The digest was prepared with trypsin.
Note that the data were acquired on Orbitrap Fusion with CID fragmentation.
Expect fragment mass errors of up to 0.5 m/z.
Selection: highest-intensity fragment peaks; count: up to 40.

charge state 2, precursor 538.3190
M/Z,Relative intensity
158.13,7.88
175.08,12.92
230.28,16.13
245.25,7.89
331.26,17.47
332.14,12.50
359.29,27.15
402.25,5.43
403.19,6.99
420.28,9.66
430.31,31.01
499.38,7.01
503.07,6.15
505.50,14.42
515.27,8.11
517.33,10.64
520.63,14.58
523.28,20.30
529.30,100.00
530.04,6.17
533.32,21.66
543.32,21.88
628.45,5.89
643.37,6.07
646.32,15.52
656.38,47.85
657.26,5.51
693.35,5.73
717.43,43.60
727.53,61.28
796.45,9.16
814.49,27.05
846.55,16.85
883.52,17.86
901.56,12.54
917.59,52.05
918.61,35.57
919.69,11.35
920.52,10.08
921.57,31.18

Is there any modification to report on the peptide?
Yes. On the peptide: a TMT 6/10/11-plex tag on the N-terminus.

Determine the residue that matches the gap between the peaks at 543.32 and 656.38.
Measured gap 113.06 versus residue mass 113.08: a match to leucine or isoleucine (L/I).

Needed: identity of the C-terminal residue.
Arginine, symbol R.

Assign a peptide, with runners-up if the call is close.
(+229.16)-EALLASSR
Conf.: 0.99

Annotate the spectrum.
529.30: p-H2O^2
727.53: b5
656.38: b4
717.43: y7
430.31: b2
359.29: b1
814.49: b6
543.32: b3
533.32: y5
883.52: b7-H2O
331.26: a1
646.32: y6
175.08: y1
901.56: b7
420.28: y4
796.45: b6-H2O
515.27: a3 or y5-H2O
245.25: y2-NH3
158.13: y1-NH3
403.19: y4-NH3
657.26: b4 isotope

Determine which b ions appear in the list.
b1, b2, b3, b4, b5, b6 and b7.

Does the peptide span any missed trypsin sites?
It has none.

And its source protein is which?
Syntaxin 10 L homeolog (PAPYR_1045, A0ABQ8UV35), residues 186 to 193.

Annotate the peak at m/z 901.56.
The ion at m/z 901.56 is b7, corresponding to the first 7 residues (EALLASS), charge 1+.